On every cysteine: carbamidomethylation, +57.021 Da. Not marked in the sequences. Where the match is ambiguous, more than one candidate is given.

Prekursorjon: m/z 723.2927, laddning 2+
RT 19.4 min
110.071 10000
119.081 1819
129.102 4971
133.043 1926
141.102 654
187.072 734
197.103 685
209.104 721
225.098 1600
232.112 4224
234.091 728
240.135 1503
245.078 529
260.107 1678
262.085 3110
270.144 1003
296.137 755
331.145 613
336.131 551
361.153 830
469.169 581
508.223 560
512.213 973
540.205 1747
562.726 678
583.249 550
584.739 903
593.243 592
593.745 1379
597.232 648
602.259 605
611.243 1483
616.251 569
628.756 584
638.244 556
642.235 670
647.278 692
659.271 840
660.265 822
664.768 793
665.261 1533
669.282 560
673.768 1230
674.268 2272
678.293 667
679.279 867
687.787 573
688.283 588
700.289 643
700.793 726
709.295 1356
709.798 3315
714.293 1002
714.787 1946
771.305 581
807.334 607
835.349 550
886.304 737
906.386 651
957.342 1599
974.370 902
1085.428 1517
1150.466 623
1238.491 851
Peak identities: none made
Peptide matches: none found
Precursor neutral mass: 1444.571 Da

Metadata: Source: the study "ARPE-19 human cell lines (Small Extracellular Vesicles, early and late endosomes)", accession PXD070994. The origin of the sample is Homo sapiens. Recorded for this sample: strain: ARPE-19; material: small extracellular vesicles. Protease for the digest: trypsin. MS used: Q Exactive HF.